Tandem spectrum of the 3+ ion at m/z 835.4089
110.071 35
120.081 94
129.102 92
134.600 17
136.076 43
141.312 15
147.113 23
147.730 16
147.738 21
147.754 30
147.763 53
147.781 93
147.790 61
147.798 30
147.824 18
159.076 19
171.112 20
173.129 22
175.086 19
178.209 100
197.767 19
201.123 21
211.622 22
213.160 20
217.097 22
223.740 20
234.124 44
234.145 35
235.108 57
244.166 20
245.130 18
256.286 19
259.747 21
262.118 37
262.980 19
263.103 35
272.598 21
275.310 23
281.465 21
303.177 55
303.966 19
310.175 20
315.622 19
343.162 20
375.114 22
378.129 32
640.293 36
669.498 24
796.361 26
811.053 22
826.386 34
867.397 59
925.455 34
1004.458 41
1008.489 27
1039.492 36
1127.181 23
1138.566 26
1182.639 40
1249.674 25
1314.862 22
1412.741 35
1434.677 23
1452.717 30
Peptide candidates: none found
Precursor neutral mass: 2503.205 Da

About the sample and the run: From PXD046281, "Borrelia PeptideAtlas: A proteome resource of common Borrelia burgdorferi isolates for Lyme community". Species of origin: Borreliella burgdorferi. Recorded for this sample: run type: fraction series; strain: B31-5A4; extract: total proteome, high pH reversed-phase fractionation; fraction: fraction 6.